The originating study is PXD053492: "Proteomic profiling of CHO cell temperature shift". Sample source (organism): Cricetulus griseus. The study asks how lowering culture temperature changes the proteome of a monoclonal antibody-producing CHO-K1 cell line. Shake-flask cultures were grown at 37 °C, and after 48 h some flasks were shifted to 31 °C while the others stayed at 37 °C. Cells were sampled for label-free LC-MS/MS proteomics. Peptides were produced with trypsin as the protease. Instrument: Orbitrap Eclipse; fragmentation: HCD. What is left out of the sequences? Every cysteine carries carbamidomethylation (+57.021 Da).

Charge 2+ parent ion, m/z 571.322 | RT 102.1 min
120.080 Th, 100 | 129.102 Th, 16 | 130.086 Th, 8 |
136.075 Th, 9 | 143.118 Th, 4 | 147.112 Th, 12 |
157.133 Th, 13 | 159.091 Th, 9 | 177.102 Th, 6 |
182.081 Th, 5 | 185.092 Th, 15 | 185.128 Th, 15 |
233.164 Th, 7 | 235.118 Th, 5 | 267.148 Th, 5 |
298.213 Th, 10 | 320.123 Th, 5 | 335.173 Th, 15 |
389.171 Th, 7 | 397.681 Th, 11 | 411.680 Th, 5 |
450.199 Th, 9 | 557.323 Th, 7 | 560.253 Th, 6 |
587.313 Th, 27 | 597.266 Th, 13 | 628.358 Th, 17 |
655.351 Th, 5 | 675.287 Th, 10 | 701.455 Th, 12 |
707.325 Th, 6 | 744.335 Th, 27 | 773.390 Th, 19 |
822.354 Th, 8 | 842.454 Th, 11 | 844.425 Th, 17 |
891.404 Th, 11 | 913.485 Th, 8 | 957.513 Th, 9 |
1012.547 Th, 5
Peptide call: ALLAWPDLSR, probability 90%
Elemental formula: C53H84N14O14 | Calculated mass: 1140.6291 Da | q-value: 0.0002 | Protein: DUF4939 domain-containing protein (H671_xg20312, A0A061HUN2) | Protein positions: 10-19 | Taxon: Cricetulus griseus
Labelled peaks: y5+ at 587.313, y6+ at 773.390, y7+ at 844.425, b2+ at 185.128, a2+ at 157.133, b3+ at 298.213, W immonium at 159.091, y8+ at 957.513
Another precursor seems to contribute: DPPHNNFFFFDGMK (3+, m/z 571.59): y1+ at 147.112, y3+ at 335.173, y4+ at 450.199, y5+ at 597.266, y6+ at 744.335, b7+ at 822.354, y7+ at 891.404